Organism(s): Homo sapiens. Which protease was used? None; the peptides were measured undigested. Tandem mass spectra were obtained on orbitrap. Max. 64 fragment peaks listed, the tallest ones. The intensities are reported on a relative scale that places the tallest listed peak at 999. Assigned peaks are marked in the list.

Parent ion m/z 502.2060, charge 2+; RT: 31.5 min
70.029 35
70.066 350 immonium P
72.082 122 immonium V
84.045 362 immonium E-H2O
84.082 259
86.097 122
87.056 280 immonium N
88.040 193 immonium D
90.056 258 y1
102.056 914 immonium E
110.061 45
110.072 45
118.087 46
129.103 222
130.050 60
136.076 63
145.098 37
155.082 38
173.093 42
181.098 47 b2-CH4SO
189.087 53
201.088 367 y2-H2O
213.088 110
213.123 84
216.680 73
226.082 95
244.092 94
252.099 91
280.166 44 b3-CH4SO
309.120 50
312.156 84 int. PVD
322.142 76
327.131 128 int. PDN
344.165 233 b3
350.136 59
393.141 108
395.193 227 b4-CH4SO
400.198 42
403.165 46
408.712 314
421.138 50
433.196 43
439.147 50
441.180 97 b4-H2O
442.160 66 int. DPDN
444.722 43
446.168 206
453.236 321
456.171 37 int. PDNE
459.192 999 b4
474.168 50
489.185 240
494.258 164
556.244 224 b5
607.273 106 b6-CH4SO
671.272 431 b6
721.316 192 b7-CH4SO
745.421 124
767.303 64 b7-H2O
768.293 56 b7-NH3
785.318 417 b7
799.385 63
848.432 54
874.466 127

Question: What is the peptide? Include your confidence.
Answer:
  M[+15.9949]PVDPDNEA (99%)

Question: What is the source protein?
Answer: Alpha-synuclein (SNCA, P37840), residues 116 to 124.